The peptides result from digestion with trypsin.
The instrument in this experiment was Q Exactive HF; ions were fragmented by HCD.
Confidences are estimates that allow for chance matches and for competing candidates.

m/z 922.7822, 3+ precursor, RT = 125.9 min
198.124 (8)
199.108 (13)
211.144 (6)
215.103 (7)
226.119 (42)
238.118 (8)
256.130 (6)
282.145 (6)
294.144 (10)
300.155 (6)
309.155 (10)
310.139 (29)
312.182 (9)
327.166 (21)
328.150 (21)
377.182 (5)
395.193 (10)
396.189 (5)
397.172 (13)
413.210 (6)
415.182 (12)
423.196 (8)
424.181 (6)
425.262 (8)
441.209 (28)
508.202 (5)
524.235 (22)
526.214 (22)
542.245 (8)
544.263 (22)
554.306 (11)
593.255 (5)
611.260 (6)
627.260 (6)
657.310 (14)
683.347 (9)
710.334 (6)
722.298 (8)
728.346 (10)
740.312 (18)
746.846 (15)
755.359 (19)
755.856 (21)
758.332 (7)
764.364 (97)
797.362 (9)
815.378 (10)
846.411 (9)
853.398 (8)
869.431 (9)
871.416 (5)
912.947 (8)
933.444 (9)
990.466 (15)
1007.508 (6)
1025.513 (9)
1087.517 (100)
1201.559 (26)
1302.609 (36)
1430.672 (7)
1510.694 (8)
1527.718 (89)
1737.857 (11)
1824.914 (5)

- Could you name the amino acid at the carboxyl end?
  Residue: arginine (R).

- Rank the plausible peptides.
  [+42.0106]-ATPTESELASPIPQTNPGSYEELHR
P(correct): 0.99
Other candidates: nothing close

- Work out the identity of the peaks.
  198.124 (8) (internal PQ-CO)
199.108 (13) (internal TP)
211.144 (6) (internal PI)
215.103 (7) (b2)
226.119 (42) (internal PQ)
238.118 (8) (internal ASP-H2O)
256.130 (6) (internal ASP)
282.145 (6) (internal TPT-H2O)
294.144 (10) (b3-H2O)
300.155 (6) (internal TPT)
309.155 (10) (internal PQT-H2O)
310.139 (29) (internal PTE-H2O)
312.182 (9) (y2)
327.166 (21) (internal PQT)
328.150 (21) (internal PTE)
377.182 (5) (?)
395.193 (10) (b4-H2O)
396.189 (5) (?)
397.172 (13) (?)
413.210 (6) (?)
415.182 (12) (internal PTES)
423.196 (8) (?)
424.181 (6) (?)
425.262 (8) (y3)
441.209 (28) (internal PQTN)
508.202 (5) (?)
524.235 (22) (b5-H2O)
526.214 (22) (?)
542.245 (8) (b5)
544.263 (22) (y9²⁺)
554.306 (11) (y4)
593.255 (5) (?)
611.260 (6) (?)
627.260 (6) (?)
657.310 (14) (internal PTESEL)
683.347 (9) (y5)
710.334 (6) (?)
722.298 (8) (?)
728.346 (10) (?)
740.312 (18) (b7-H2O)
746.846 (15) (?)
755.359 (19) (y13-H2O²⁺)
755.856 (21) (y13-NH3²⁺)
758.332 (7) (?)
764.364 (97) (y13²⁺)
797.362 (9) (?)
815.378 (10) (?)
846.411 (9) (y6)
853.398 (8) (b8-H2O)
869.431 (9) (y15²⁺)
871.416 (5) (?)
912.947 (8) (y16²⁺)
933.444 (9) (y7)
990.466 (15) (y8)
1007.508 (6) (?)
1025.513 (9) (?)
1087.517 (100) (y9)
1201.559 (26) (y10)
1302.609 (36) (y11)
1430.672 (7) (y12)
1510.694 (8) (y13-NH3)
1527.718 (89) (y13)
1737.857 (11) (y15)
1824.914 (5) (?)